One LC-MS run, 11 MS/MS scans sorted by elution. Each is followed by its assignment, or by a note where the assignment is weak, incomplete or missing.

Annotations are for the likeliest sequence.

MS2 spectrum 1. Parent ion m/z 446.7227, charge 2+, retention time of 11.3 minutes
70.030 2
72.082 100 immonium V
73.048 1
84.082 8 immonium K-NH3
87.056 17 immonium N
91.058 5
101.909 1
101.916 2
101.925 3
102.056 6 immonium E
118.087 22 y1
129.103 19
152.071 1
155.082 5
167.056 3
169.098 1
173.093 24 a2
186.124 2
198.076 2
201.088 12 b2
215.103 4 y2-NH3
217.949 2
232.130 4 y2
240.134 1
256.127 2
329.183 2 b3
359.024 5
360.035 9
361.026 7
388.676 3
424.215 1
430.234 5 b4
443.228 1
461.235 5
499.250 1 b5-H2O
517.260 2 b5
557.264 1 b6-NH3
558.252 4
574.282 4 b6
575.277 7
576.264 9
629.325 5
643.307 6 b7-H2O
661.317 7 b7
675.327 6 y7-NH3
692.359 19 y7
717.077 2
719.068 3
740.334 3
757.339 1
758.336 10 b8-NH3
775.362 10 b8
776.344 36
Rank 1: AEKTSGSNV 0.99
Intensity explained: 64%
Measured neutral mass: 891.431 Da

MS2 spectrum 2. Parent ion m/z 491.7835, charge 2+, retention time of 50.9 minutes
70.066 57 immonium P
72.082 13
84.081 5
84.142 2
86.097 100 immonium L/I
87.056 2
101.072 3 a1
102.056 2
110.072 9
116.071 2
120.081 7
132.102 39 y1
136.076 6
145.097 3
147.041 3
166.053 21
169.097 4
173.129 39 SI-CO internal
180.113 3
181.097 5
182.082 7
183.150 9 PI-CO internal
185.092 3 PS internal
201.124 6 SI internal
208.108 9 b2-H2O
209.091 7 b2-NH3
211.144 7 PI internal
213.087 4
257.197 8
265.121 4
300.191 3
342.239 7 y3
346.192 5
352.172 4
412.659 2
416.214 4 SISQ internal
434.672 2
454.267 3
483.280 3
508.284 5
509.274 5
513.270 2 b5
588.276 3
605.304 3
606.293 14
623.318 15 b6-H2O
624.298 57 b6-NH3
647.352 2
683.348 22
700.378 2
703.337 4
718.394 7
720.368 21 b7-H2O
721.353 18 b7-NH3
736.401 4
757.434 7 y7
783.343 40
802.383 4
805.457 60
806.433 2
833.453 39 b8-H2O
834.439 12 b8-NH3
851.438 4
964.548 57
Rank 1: QPSISQPIL 0.40 / QPATKDPLL 0.30
Measured neutral mass: 981.552 Da

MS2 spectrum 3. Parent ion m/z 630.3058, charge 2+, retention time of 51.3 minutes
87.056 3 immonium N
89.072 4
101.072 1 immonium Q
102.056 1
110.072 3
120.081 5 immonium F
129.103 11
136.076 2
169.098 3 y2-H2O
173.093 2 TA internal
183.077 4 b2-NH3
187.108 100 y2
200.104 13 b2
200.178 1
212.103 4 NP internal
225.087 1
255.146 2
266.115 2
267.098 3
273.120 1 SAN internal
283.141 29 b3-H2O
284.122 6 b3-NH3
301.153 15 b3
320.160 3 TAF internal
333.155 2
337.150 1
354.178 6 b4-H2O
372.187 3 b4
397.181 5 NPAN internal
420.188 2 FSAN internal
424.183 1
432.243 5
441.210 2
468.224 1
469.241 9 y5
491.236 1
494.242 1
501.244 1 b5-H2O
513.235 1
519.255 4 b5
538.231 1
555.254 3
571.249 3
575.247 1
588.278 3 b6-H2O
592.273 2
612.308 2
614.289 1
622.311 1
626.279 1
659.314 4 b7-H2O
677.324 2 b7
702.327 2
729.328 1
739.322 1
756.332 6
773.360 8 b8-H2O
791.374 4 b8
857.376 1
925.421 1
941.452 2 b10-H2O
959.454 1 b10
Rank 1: AQTAFSANPANPA 0.99
Intensity explained: 77%
Measured neutral mass: 1258.597 Da

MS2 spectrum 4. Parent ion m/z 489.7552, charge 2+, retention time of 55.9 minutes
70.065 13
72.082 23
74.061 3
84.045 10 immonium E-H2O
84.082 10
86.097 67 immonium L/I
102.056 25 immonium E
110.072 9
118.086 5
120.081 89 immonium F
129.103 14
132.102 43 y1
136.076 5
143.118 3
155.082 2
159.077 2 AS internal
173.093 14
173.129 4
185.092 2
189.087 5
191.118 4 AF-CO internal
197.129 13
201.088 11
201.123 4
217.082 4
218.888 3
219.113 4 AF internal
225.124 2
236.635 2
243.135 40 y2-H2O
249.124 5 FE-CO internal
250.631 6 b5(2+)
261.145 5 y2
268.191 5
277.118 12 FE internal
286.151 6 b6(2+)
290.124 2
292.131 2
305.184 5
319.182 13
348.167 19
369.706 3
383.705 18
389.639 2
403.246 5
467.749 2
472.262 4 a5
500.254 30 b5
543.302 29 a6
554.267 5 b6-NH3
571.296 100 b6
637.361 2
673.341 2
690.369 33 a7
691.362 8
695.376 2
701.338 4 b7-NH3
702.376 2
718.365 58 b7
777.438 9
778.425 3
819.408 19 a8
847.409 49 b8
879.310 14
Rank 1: RASGQAFEL 0.80
Measured neutral mass: 977.496 Da

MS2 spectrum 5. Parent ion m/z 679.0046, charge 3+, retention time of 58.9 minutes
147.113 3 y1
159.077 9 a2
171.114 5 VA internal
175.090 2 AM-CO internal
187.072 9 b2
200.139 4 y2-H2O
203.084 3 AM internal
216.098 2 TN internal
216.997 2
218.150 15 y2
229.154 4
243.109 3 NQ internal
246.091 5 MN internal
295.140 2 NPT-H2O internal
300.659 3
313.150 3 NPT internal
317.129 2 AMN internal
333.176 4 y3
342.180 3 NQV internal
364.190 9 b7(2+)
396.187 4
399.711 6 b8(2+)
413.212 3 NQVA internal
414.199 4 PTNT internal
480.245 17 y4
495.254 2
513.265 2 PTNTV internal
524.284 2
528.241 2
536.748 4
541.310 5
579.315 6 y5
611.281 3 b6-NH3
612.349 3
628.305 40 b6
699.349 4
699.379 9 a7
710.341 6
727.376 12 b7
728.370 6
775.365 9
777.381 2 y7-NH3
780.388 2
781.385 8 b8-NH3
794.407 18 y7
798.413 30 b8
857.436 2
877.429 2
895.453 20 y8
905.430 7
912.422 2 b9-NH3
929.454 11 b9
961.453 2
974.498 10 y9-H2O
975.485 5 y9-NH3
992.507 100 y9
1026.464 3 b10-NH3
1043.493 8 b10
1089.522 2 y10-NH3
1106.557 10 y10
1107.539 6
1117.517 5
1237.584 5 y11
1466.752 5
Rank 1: DAAKNQVAMNPTNTVFDAK 0.99
Intensity explained: 83%
Measured neutral mass: 2033.992 Da

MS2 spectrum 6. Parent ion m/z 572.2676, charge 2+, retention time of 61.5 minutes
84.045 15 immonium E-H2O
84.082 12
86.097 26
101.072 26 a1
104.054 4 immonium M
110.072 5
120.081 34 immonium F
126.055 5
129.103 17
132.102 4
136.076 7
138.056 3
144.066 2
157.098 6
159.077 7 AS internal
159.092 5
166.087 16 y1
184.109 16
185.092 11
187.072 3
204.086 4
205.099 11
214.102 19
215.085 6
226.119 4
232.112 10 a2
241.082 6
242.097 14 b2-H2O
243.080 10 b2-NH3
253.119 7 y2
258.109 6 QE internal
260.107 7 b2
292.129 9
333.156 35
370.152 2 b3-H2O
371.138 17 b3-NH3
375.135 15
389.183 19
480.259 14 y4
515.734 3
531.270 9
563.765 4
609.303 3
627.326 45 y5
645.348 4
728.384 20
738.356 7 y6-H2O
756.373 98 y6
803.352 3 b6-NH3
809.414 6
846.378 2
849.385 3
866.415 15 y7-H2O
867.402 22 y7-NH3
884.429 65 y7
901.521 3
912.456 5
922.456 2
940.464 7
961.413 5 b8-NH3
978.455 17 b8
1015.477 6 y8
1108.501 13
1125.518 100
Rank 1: QMQEFRASF 0.99
Intensity explained: 52%
Measured neutral mass: 1142.521 Da

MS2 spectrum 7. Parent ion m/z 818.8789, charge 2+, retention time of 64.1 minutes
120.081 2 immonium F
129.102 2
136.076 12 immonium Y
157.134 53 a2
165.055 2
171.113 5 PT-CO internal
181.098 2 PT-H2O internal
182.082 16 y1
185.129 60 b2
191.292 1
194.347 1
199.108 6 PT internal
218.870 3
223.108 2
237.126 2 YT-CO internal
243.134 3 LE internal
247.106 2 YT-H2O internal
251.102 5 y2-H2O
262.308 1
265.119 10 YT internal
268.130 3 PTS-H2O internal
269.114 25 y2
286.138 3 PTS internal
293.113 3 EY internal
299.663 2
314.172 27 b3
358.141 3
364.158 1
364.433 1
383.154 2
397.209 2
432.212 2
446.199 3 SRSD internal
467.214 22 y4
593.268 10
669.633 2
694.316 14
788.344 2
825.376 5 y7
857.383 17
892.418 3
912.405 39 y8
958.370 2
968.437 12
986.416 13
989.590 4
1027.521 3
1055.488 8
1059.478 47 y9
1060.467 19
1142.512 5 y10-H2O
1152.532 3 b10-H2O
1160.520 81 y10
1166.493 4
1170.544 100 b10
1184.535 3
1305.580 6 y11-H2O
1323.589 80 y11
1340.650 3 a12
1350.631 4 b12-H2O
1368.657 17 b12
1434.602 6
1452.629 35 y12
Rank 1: ALEYTFSRSDPTSY 0.99
Intensity explained: 82%
Measured neutral mass: 1635.743 Da

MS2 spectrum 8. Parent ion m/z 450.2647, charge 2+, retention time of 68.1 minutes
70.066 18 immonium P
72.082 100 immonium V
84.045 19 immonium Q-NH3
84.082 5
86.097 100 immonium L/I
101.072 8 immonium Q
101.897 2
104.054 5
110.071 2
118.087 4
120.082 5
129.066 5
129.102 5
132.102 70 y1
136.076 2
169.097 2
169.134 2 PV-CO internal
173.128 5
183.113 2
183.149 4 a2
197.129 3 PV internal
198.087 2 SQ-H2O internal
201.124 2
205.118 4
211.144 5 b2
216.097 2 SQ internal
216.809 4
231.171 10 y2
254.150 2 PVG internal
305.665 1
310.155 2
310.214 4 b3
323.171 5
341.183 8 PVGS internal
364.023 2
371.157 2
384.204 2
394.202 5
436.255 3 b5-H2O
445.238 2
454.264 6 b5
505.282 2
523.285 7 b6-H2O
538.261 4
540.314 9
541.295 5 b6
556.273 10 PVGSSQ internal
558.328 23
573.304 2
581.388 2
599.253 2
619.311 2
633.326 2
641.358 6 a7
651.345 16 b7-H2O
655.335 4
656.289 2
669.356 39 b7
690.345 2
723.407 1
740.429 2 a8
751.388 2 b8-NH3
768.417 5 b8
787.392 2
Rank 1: LPVGSSQVL 0.90
Intensity explained: 78%
Measured neutral mass: 898.515 Da

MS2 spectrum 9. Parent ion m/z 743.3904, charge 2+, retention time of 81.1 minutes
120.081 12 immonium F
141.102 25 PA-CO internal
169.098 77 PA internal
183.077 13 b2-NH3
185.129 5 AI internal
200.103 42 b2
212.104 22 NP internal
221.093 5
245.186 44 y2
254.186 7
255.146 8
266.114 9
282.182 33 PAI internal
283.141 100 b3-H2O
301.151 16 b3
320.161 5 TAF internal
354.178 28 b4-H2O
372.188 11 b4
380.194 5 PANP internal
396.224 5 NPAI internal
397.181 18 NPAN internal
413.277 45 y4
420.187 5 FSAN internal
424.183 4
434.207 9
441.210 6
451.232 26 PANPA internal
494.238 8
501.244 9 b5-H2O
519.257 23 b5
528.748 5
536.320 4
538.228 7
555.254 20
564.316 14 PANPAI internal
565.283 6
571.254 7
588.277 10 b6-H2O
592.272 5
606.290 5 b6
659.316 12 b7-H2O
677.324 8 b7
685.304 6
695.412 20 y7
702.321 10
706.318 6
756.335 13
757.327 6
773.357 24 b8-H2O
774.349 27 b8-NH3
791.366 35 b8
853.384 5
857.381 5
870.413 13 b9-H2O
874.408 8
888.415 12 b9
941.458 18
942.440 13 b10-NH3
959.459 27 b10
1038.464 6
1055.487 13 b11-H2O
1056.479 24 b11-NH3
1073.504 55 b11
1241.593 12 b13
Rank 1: AQTAFSANPANPAIL 0.99
Intensity explained: 82%
Measured neutral mass: 1484.766 Da

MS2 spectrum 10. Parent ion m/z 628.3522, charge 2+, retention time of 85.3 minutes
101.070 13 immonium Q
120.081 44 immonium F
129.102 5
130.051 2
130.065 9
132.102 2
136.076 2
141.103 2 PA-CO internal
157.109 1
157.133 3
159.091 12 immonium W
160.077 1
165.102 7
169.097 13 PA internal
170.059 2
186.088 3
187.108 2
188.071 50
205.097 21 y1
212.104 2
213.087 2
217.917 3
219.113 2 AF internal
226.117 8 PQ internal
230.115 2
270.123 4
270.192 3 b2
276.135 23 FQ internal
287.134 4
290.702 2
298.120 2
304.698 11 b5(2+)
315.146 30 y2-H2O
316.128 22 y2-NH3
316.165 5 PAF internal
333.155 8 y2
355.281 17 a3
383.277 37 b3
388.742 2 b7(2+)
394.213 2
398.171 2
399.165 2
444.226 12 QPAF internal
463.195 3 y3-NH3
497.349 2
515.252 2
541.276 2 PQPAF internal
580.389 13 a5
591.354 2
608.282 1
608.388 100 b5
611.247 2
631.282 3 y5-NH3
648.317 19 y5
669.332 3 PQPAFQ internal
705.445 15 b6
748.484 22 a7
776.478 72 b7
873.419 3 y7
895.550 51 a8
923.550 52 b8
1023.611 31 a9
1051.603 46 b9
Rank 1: RLIPQPAFQW 0.99
Intensity explained: 85%
Measured neutral mass: 1254.690 Da

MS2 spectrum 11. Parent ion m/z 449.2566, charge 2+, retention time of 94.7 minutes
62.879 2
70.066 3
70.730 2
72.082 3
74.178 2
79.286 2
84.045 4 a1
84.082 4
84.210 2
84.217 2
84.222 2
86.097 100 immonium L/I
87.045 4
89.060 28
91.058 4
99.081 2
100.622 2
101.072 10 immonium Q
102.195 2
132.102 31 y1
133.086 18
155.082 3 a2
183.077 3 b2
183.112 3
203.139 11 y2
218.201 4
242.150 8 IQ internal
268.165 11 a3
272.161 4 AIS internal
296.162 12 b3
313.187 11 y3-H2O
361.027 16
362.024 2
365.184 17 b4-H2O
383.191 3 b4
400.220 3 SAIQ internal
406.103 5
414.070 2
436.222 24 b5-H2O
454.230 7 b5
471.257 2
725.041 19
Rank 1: [Gln->pyro-Glu]-QAISAIQAL 0.99
Intensity explained: 66%
Measured neutral mass: 896.499 Da

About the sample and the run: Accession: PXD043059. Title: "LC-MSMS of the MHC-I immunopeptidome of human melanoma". Organism of origin: Homo sapiens. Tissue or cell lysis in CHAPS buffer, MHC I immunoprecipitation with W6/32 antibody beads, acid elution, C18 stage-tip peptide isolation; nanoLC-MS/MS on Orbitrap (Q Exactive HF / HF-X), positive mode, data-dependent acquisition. Digestion: none; peptides measured without protease treatment.